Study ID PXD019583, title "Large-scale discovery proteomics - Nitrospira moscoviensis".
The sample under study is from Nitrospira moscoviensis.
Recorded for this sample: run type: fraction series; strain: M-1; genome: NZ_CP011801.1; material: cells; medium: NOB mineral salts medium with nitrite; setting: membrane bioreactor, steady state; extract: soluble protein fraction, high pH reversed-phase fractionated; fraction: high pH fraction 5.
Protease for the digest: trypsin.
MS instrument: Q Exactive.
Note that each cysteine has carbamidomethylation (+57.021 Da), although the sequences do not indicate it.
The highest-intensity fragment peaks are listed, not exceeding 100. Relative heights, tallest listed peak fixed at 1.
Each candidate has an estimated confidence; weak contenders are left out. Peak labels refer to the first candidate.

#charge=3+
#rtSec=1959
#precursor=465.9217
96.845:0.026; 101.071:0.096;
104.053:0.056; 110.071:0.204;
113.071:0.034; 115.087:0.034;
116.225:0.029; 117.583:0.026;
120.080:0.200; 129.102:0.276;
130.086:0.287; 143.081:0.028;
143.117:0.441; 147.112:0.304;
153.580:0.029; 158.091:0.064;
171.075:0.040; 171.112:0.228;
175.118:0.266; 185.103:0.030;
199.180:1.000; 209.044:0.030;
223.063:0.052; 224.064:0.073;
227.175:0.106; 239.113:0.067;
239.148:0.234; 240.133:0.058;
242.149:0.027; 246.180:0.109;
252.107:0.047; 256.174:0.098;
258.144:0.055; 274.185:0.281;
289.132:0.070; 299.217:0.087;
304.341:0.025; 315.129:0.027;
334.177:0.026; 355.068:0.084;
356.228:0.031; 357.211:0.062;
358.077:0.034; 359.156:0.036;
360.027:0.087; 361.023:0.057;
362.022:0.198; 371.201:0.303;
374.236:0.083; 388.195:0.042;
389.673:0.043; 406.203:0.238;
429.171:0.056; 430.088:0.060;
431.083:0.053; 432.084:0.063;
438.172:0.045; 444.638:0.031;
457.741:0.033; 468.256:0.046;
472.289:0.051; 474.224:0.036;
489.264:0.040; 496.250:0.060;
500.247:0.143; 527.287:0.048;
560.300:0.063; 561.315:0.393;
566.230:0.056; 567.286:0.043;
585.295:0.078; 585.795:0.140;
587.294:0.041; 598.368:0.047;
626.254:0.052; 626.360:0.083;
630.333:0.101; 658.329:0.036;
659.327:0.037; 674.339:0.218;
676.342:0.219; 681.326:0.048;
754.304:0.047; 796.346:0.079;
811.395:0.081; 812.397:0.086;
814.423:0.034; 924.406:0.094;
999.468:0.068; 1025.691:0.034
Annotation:
147.112: y(1)
246.180: y(2)
374.236: y(3)
489.264: y(4)
560.300: y(5)
674.339: y(6)
811.395: y(7)
406.203: y(7) 2+
999.468: y(9)
500.247: y(9) 2+
585.295: y(11) 2+
227.175: b(2)
129.102: y(1)-H2O
130.086: y(1)-NH3
356.228: y(3)-H2O
357.211: y(3)-NH3
567.286: b(11)-NH3 2+
199.180: a(2)
240.133: internal GLS-H2O
258.144: internal GLS
315.129: internal ADQ
429.171: internal NADQ
438.172: internal HNAD
101.071: imm. Q
110.071: imm. H
Ranked matches:
#1 LIGLSTHNADQVK, very high
Modified residues: none
Chemical formula: C60H102N18O20
Monoisotopic mass: 1394.7518 Da
Matched intensity: 40%
Backbone bonds with an ion: 9 of 12
Protein match: Thiamine-phosphate synthase (thiE, A0A0K2GC15)
Organism: Nitrospira moscoviensis